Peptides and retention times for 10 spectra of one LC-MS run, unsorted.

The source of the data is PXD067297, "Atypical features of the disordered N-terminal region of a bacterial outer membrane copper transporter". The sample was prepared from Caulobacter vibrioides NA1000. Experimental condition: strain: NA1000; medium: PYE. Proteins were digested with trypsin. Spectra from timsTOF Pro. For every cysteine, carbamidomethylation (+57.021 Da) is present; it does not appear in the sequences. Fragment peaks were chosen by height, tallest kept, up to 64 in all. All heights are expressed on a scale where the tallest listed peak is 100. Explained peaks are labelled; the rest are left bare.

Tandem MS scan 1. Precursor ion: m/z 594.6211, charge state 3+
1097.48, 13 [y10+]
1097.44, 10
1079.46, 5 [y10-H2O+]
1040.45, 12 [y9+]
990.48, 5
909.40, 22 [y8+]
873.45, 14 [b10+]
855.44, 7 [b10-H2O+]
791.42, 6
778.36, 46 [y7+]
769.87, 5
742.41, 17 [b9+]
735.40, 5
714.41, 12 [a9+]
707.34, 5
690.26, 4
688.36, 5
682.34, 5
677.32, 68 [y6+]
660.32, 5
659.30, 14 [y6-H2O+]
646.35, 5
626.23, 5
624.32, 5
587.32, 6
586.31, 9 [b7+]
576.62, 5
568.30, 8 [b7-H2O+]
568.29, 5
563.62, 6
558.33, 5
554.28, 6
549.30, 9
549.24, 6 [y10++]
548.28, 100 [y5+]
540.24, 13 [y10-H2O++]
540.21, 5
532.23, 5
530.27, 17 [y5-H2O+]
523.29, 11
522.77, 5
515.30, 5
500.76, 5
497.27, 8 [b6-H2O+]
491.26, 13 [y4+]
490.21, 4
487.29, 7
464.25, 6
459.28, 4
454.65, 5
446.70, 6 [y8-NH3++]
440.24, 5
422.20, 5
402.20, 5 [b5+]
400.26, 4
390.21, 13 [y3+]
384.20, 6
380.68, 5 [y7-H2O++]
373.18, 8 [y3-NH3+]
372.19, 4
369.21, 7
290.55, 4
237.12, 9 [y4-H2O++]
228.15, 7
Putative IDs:
- AGVSSLAVGMMTEGTTNR (almost certain)
RT (min): 39.1

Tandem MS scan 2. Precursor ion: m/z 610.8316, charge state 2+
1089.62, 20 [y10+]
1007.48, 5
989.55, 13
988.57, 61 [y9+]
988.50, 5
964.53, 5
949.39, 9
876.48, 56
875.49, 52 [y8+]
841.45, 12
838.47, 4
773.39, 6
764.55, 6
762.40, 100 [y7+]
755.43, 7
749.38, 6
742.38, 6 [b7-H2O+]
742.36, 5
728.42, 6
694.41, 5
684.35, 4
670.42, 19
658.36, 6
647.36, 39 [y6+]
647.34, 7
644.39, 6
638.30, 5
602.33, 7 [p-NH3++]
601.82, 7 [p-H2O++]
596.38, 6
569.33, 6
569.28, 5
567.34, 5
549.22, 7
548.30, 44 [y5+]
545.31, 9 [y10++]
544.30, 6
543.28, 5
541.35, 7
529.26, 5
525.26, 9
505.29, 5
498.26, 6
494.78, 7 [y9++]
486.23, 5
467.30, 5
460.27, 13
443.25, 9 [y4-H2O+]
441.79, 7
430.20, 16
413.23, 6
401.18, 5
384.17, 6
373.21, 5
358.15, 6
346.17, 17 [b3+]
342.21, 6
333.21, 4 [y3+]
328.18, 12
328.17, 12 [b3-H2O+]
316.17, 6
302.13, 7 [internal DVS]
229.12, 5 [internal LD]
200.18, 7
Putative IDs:
- MTLLDVSQVSK (almost certain)
RT (min): 37.9

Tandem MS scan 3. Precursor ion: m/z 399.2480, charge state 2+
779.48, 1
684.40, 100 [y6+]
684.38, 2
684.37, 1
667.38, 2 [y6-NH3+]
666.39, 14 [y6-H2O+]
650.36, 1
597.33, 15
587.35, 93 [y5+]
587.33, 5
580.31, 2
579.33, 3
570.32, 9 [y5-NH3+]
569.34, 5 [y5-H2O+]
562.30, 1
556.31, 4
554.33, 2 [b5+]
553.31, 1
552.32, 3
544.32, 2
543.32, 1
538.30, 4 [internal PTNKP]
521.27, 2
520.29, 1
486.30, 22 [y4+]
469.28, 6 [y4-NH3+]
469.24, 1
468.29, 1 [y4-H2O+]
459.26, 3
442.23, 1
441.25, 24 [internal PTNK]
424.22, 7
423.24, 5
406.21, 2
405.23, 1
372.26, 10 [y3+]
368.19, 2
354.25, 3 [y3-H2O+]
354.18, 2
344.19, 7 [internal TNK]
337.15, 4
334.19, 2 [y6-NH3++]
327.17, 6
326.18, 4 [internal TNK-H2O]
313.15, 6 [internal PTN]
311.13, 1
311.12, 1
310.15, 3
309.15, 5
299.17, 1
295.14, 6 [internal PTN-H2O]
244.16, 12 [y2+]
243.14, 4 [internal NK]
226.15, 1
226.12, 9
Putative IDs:
- LPTNKPK (almost certain)
RT (min): 8.3

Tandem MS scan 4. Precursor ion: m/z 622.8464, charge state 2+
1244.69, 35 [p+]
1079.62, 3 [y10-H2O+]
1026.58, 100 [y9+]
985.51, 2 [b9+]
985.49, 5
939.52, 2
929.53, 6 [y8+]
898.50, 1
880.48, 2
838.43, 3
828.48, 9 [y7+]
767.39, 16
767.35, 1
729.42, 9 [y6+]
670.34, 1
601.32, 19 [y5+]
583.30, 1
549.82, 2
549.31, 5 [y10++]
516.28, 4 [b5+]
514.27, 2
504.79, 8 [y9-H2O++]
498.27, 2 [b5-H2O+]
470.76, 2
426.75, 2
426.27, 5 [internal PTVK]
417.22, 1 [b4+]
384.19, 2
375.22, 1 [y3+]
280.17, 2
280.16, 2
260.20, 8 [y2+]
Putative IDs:
- FAPTVKPEDLK (almost certain)
RT (min): 25.1

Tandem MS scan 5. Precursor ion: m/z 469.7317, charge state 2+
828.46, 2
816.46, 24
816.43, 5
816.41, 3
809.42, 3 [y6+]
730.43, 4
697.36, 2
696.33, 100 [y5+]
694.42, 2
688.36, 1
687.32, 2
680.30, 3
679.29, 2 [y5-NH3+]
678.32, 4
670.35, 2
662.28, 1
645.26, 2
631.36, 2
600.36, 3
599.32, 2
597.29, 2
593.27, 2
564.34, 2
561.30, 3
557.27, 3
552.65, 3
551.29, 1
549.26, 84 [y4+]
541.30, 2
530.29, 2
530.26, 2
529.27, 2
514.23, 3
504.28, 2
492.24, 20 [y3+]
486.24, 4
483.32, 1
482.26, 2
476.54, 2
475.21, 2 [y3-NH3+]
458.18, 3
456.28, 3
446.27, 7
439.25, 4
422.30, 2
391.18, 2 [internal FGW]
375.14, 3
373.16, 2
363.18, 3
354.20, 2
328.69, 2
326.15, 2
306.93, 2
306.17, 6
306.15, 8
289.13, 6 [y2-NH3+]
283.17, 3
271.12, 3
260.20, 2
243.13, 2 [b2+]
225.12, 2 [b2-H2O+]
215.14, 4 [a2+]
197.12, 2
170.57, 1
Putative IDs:
- ELFGWMR (almost certain)
RT (min): 43.9

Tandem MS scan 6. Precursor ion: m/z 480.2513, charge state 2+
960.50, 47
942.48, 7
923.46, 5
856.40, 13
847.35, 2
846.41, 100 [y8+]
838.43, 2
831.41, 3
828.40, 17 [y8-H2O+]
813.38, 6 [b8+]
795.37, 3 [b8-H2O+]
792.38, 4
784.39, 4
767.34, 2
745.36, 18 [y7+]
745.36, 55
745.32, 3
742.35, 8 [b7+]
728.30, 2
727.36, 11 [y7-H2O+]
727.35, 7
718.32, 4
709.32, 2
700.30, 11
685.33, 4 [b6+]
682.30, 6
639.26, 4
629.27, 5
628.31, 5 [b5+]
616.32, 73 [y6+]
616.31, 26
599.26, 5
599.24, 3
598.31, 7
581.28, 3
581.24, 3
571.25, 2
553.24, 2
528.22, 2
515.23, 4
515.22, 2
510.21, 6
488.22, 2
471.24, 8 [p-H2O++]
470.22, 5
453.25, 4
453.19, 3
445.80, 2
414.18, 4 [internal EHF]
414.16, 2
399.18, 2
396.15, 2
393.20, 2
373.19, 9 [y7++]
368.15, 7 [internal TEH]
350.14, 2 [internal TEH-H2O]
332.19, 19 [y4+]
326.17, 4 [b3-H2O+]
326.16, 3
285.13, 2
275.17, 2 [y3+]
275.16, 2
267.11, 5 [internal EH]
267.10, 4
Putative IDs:
- LTEHFGGAK (almost certain)
RT (min): 13.4

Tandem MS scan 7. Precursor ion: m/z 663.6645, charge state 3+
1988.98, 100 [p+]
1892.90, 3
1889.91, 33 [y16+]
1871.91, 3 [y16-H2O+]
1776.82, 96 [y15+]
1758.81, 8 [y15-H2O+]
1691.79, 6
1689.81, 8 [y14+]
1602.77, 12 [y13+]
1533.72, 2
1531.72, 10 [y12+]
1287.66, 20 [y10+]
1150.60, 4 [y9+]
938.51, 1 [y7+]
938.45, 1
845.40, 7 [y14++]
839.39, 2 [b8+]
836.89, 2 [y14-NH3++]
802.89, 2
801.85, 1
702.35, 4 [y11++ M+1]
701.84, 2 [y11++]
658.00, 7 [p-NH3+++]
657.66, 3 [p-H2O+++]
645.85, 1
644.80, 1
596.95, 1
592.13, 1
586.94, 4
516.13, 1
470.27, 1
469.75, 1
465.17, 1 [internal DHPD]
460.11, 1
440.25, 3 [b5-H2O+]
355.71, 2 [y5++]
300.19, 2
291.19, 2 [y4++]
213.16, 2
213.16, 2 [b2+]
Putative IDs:
- VLSSAEDHPDVEELHRR (almost certain)
RT (min): 18.5

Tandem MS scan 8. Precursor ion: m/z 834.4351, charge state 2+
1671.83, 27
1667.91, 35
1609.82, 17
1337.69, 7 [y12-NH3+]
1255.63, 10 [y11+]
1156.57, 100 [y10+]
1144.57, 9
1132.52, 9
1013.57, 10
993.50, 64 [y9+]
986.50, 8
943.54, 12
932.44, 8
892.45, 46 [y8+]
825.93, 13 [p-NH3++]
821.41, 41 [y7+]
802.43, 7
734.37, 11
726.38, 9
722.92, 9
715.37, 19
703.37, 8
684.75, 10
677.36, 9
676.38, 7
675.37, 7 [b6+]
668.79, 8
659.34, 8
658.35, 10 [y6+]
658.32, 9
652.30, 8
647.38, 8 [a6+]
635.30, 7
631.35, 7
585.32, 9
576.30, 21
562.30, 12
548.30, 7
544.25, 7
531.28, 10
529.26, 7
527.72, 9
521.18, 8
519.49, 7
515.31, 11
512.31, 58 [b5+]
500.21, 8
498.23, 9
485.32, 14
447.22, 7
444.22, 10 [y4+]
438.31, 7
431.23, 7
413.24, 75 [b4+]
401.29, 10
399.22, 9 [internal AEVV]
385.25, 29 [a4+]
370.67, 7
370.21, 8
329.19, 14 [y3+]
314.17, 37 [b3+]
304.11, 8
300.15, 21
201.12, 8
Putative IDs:
- IAEVVYTAYTLDGPR (almost certain)
RT (min): 39.7

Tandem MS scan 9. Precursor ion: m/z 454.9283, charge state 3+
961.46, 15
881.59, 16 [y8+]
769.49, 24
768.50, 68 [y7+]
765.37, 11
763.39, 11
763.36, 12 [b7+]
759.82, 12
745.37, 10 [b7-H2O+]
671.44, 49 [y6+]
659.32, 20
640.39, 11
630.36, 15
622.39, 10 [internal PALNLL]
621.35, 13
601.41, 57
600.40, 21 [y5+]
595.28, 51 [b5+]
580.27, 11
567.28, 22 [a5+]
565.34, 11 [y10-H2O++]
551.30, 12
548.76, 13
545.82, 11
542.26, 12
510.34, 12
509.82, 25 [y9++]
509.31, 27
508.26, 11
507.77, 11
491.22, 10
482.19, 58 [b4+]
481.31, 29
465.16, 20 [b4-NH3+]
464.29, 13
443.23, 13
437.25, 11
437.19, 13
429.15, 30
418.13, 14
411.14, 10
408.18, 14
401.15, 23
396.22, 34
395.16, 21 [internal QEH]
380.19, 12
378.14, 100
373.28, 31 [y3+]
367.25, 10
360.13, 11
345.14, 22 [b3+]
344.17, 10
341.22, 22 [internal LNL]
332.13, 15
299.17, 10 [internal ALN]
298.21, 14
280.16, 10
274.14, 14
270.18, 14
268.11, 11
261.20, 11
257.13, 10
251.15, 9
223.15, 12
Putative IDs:
- SQEHLPALNLLK (almost certain)
RT (min): 38.5

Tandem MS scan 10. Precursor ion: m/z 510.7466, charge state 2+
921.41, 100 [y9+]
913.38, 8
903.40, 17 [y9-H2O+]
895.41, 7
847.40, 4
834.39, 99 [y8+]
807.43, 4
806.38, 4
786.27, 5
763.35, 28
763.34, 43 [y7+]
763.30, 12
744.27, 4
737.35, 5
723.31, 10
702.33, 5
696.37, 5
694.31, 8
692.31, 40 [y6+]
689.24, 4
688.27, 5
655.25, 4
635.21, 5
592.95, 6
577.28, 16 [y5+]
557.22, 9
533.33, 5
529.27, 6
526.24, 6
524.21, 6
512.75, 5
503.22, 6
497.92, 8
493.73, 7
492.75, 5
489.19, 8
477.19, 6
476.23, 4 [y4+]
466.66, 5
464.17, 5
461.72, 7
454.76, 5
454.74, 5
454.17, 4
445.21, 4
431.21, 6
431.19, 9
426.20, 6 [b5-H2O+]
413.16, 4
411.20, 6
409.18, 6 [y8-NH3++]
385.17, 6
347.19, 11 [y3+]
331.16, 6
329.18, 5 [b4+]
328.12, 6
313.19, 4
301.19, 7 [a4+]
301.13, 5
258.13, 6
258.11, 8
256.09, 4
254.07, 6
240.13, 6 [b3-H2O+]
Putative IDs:
- VSAADTEAEK (almost certain)
RT (min): 9.7